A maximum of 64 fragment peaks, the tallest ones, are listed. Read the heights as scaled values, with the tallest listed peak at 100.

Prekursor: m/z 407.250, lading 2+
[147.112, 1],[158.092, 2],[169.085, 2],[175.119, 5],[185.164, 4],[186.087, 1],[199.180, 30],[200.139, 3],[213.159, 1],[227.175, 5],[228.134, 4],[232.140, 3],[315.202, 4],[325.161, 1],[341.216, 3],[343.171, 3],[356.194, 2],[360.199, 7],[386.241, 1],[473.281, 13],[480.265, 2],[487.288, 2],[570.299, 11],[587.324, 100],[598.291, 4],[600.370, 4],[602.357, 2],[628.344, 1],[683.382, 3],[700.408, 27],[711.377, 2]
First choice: IINLQGR
Assignment confidence: 0.98
Runners-up: none found
Matched intensity: 88%
Cleavages seen: 6 of 6
Assignments:
- y1, 175.119
- y2, 232.140
- y3, 360.199
- y4, 473.281
- y5, 587.324
- y6, 700.408
- b2, 227.175
- b3, 341.216
- y1-NH3, 158.092
- y3-NH3, 343.171
- y5-NH3, 570.299
- y6-NH3, 683.382
- a2, 199.180
- internal QG, 186.087
- internal IN-CO, 200.139
- internal IN, 228.134
- internal NLQ, 356.194

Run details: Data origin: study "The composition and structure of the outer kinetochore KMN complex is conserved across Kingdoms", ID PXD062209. In terms of species, the sample is from Arabidopsis thaliana. The sample: material: cell suspension culture; extract: GSrhino affinity purification, on-bead digest. Peptides were produced with trypsin as the protease. MS/MS acquired on Q Exactive.